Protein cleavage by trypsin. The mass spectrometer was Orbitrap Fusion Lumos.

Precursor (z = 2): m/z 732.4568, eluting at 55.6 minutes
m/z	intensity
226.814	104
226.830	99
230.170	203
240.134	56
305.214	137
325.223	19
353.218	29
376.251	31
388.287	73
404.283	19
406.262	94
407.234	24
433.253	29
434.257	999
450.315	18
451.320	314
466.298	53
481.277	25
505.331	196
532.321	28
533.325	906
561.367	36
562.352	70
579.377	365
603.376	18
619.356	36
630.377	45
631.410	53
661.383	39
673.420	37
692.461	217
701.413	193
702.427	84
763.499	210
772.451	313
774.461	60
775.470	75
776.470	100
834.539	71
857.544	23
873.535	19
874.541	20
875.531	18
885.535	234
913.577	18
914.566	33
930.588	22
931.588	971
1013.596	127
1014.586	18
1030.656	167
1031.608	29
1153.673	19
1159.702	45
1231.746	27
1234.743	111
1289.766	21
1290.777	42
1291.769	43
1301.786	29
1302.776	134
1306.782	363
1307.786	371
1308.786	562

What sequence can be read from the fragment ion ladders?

Converting the precursor at m/z 732.4568 (2+) to neutral mass gives 1462.899 Da.

Starting from water plus a proton (19.018), the y series reads from the C-terminus:
y1 451.320: +432.302 = K(+304.21)
y2 579.377: +128.057 = Q
y3 692.461: +113.084 = L/I
y4 763.499: +71.038 = A
y5 834.539: +71.040 = A
y6 931.588: +97.049 = P
y7 1030.656: +99.068 = V
MH+ minus the last y ion: 433.25 = E with the terminal +304.21

b ions: N-terminus first, starting mass one proton (1.007):
b1 434.257: +433.250 = E with the terminal +304.21
b2 533.325: +99.068 = V
b3 630.377: +97.052 = P
b4 701.413: +71.036 = A
b5 772.451: +71.038 = A
b6 885.535: +113.084 = L/I
b7 1013.596: +128.061 = Q
Interval from the last b ion to the full peptide (MH+ less H2O): 432.30 = K(+304.21)

Peptide matched to the spectrum: (+304.21)-EVPAAIQK(+304.21), computed mass 1462.900 Da. These steps cannot tell L from I.

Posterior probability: 0.99
Fragment annotation: 240.134 is int PAA; 305.214 is tag ion; 353.218 is int PAAI; 406.262 is a1; 434.257 is b1; 451.320 is y1; 466.298 is y6²⁺; 481.277 is int PAAIQ; 505.331 is a2; 533.325 is b2; 561.367 is y2-H2O; 562.352 is y2-NH3; 579.377 is y2; 630.377 is b3; 673.420 is a4; 692.461 is y3; 701.413 is b4; 763.499 is y4; 772.451 is b5; 834.539 is y5; 857.544 is a6; 885.535 is b6; 914.566 is y6-NH3; 931.588 is y6; 1013.596 is b7; 1030.656 is y7